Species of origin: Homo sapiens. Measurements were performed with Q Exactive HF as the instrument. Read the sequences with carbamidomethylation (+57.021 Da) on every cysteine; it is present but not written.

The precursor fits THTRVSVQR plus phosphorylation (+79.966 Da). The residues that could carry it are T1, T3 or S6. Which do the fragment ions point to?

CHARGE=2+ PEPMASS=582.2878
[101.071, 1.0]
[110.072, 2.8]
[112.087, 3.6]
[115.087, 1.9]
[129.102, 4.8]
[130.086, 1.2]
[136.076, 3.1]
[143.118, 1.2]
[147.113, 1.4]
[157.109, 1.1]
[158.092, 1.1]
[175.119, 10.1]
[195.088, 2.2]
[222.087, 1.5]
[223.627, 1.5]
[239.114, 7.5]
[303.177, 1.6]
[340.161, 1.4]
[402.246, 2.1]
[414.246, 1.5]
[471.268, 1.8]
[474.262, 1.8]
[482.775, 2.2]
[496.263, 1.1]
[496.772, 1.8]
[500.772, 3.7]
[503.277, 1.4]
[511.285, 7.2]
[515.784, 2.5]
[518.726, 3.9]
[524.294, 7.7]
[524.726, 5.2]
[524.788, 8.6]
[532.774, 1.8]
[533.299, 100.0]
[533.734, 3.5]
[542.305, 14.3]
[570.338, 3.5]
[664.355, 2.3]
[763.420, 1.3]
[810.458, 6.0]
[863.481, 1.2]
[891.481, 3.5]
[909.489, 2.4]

The peptide is THTRVS[+79.9663]VQR, with the modification on S6. b3 at 340.161 and b4 at 496.263 can be matched with the modification on S6, but not with it on T3. When tested against b2 at 239.114, b3 at 340.161 and b4 at 496.263, the placement at S6 holds and the placement at T1 does not.

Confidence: secure, 99%
Matched peaks:
y1: 175.119
y2: 303.177
y3: 402.246
b2: 239.114
b3: 340.161
b4: 496.263
y1-H2O: 157.109
y1-NH3: 158.092
y4-H3PO4: 471.268
y5-H3PO4: 570.338
y7-H3PO4++: 414.246
y8-H3PO4++: 482.775
b6-H3PO4: 664.355
b7-H3PO4: 763.420
b8-H3PO4: 891.481
parent-H3PO4++: 533.299
imm Q: 101.071
imm H: 110.072
imm R-NH3: 112.087